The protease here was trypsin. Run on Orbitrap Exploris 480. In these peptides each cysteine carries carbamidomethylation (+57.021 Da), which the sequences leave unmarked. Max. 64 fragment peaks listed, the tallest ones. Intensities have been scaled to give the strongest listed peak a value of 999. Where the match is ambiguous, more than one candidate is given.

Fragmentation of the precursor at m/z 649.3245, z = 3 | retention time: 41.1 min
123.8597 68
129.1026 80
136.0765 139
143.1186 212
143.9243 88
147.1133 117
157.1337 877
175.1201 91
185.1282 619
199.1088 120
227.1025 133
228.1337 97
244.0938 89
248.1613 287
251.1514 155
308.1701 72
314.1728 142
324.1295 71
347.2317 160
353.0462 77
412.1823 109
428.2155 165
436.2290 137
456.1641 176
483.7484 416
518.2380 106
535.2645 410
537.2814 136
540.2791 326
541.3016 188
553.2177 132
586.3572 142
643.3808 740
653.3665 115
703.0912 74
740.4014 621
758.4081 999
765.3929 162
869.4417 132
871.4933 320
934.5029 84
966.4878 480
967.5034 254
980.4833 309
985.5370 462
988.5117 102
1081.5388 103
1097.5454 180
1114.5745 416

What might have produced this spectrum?
IHGQTIDTNPESLTYTR
Match confidence: 0.99
Close rivals: n/a

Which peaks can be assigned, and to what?
immonium Y at 136.0765 | y1+ at 175.1201 | b2+ at 251.1514 | b3+ at 308.1701 | b4+ at 436.2290 | y8++ at 483.7484 | b5+ at 537.2814 | y4+ at 540.2791 | y5+ at 653.3665 | y6+ at 740.4014 | b7+ at 765.3929 | y7+ at 869.4417 | y8+ at 966.4878 | b9+ at 980.4833

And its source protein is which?
Aldehyde dehydrogenase (AO090023000467, Q2UHF6, Aspergillus oryzae), residues 135 to 151.

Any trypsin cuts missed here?
None present.

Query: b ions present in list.
b2, b3, b4, b5, b7 and b9.

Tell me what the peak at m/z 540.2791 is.
Peak m/z 540.2791 -> y4+: the last 4 residues (TYTR), charge 1+.